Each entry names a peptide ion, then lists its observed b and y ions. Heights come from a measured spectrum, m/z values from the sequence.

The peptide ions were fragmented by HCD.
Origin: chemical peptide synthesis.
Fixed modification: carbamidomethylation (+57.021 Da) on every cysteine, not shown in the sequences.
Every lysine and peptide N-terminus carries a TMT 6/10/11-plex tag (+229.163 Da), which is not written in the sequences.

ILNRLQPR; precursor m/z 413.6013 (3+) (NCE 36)
MZ: 136.589 h: 4 label: y2++
MZ: 175.119 h: 70 label: y1
MZ: 257.161 h: 2 label: y4++
MZ: 272.172 h: 87 label: y2
MZ: 335.211 h: 8 label: y5++
MZ: 343.254 h: 100 label: b1
MZ: 363.745 h: 75 label: b4++
MZ: 392.233 h: 11 label: y6++
MZ: 400.230 h: 52 label: y3
MZ: 420.287 h: 26 label: b5++
MZ: 448.775 h: 37 label: y7++
MZ: 456.338 h: 64 label: b2
MZ: 484.316 h: 63 label: b6++
MZ: 513.314 h: 79 label: y4
MZ: 570.381 h: 30 label: b3
MZ: 726.482 h: 2 label: b4
MZ: 839.566 h: 2 label: b5
MZ: 896.542 h: 3 label: y7

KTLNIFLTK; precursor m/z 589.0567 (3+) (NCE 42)
MZ: 294.218 h: 7 label: b1++
MZ: 344.742 h: 19 label: b2++
MZ: 376.276 h: 24 label: y1
MZ: 401.284 h: 22 label: b3++
MZ: 458.305 h: 100 label: b4++
MZ: 477.323 h: 40 label: y2
MZ: 514.847 h: 31 label: b5++
MZ: 587.428 h: 6 label: b1
MZ: 588.381 h: 17 label: b6++
MZ: 590.407 h: 26 label: y3
MZ: 644.923 h: 4 label: b7++
MZ: 688.476 h: 4 label: b2
MZ: 695.447 h: 1 label: b8++
MZ: 737.476 h: 22 label: y4
MZ: 801.560 h: 2 label: b3
MZ: 850.560 h: 4 label: y5
MZ: 915.603 h: 10 label: b4
MZ: 964.603 h: 3 label: y6
MZ: 1028.687 h: 3 label: b5
MZ: 1175.755 h: 3 label: b6
MZ: 1178.735 h: 1 label: y8

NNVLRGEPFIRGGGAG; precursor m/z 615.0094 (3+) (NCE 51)
MZ: 147.076 h: 13 label: y2
MZ: 204.098 h: 2 label: y3
MZ: 318.141 h: 2 label: y5
MZ: 344.213 h: 40 label: b1
MZ: 413.758 h: 7 label: b5++
MZ: 458.256 h: 100 label: b2
MZ: 474.242 h: 8 label: y6
MZ: 506.790 h: 30 label: b7++
MZ: 555.317 h: 18 label: b8++
MZ: 557.324 h: 37 label: b3
MZ: 587.326 h: 8 label: y7
MZ: 628.851 h: 9 label: b9++
MZ: 670.409 h: 13 label: b4
MZ: 685.393 h: 3 label: b10++
MZ: 734.394 h: 8 label: y8
MZ: 831.447 h: 27 label: y9
MZ: 960.490 h: 2 label: y10
MZ: 1012.574 h: 2 label: b7
MZ: 1017.511 h: 6 label: y11

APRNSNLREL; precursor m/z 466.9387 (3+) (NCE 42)
MZ: 132.102 h: 15 label: y1
MZ: 277.684 h: 21 label: b3++
MZ: 301.207 h: 100 label: b1
MZ: 334.706 h: 7 label: b4++
MZ: 378.222 h: 11 label: b5++
MZ: 398.260 h: 3 label: b2
MZ: 417.246 h: 17 label: y3
MZ: 423.227 h: 4 label: y7++
MZ: 435.243 h: 65 label: b6++
MZ: 491.785 h: 26 label: b7++
MZ: 501.278 h: 12 label: y8++
MZ: 530.330 h: 16 label: y4
MZ: 549.804 h: 14 label: y9++
MZ: 644.373 h: 13 label: y5
MZ: 731.405 h: 14 label: y6
MZ: 845.448 h: 15 label: y7
MZ: 869.479 h: 5 label: b6
MZ: 982.563 h: 2 label: b7

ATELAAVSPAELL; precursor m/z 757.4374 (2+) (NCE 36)
MZ: 132.102 h: 6 label: y1
MZ: 245.186 h: 11 label: y2
MZ: 301.207 h: 4 label: b1
MZ: 374.229 h: 1 label: y3
MZ: 402.255 h: 4 label: b2
MZ: 531.298 h: 18 label: b3
MZ: 542.318 h: 13 label: y5
MZ: 629.350 h: 5 label: y6
MZ: 644.382 h: 26 label: b4
MZ: 715.419 h: 57 label: b5
MZ: 786.456 h: 100 label: b6
MZ: 885.524 h: 65 label: b7
MZ: 972.556 h: 59 label: b8
MZ: 1140.646 h: 2 label: b10
MZ: 1269.689 h: 4 label: b11

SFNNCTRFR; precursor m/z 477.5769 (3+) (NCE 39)
MZ: 175.119 h: 100 label: y1
MZ: 239.648 h: 4 label: y3++
MZ: 290.172 h: 15 label: y4++
MZ: 317.202 h: 61 label: b1
MZ: 322.187 h: 57 label: y2
MZ: 370.187 h: 8 label: y5++
MZ: 427.208 h: 13 label: y6++
MZ: 464.271 h: 73 label: b2
MZ: 484.230 h: 9 label: y7++
MZ: 555.272 h: 19 label: b7++
MZ: 557.764 h: 25 label: y8++
MZ: 578.314 h: 88 label: b3
MZ: 692.357 h: 29 label: b4
MZ: 953.435 h: 5 label: b6

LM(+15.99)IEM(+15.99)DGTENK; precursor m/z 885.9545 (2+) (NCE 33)
MZ: 343.254 h: 56 label: b1
MZ: 376.276 h: 28 label: y1
MZ: 490.319 h: 40 label: y2
MZ: 603.374 h: 12 label: b3
MZ: 619.361 h: 19 label: y3
MZ: 720.409 h: 9 label: y4
MZ: 732.416 h: 16 label: b4
MZ: 777.430 h: 100 label: y5
MZ: 879.452 h: 2 label: b5
MZ: 892.457 h: 19 label: y6
MZ: 994.479 h: 14 label: b6
MZ: 1039.493 h: 5 label: y7
MZ: 1168.535 h: 7 label: y8
MZ: 1281.590 h: 7 label: b9
MZ: 1395.633 h: 2 label: b10

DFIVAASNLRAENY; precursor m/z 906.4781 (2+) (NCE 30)
MZ: 182.081 h: 3 label: y1
MZ: 296.124 h: 9 label: y2
MZ: 345.197 h: 100 label: b1
MZ: 492.266 h: 75 label: b2
MZ: 496.204 h: 2 label: y4
MZ: 605.350 h: 87 label: b3
MZ: 652.305 h: 6 label: y5
MZ: 658.880 h: 32 label: b10++
MZ: 694.398 h: 7 label: b11++
MZ: 704.418 h: 59 label: b4
MZ: 758.920 h: 51 label: b12++
MZ: 765.389 h: 7 label: y6
MZ: 775.455 h: 38 label: b5
MZ: 815.941 h: 38 label: b13++
MZ: 846.492 h: 23 label: b6
MZ: 879.432 h: 7 label: y7
MZ: 933.524 h: 8 label: b7
MZ: 966.464 h: 17 label: y8
MZ: 1037.501 h: 24 label: y9
MZ: 1047.567 h: 7 label: b8
MZ: 1108.538 h: 43 label: y10
MZ: 1160.651 h: 4 label: b9
MZ: 1207.607 h: 46 label: y11
MZ: 1320.691 h: 19 label: y12
MZ: 1467.759 h: 25 label: y13